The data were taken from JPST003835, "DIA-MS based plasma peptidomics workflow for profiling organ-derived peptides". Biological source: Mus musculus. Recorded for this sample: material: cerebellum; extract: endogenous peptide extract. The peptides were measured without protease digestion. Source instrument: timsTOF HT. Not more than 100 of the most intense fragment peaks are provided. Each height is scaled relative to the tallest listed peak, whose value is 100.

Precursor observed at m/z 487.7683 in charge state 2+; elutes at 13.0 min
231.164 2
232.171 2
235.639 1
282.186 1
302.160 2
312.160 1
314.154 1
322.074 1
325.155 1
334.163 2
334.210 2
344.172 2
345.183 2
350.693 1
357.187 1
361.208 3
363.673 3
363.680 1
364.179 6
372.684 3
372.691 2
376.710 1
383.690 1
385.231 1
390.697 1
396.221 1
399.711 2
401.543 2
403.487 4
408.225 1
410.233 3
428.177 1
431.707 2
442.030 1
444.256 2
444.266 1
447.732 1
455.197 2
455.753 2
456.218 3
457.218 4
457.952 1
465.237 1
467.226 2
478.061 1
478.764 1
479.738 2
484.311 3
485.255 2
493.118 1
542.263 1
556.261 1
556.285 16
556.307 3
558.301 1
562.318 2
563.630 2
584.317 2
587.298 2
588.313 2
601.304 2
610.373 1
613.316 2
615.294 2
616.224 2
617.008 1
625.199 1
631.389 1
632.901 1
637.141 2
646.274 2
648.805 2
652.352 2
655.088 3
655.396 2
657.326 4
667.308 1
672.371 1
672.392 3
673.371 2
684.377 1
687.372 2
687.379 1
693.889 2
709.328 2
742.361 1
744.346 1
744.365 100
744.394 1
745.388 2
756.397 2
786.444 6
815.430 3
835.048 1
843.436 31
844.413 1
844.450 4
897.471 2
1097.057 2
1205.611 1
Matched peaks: 687.379 y_6, 786.444 y_7 +V, 444.256 b_4, 558.301 b_5 +N, 744.365 b_7 +AD, 372.684 b_7++, 843.436 b_8 +V, 363.680 b_7-H2O++, 364.179 b_7-NH3++, 478.764 parent-H2O++, 457.218 int. RNAD
Leading candidate: STVRNADVI
Certainty: firm, 99%
Modifications: none
Theoretical neutral mass: 973.5193 Da
Intensity explained: 48%
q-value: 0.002
Precursor neutral mass: 973.522 Da
Order taken from the database: S1-T2, A6-D7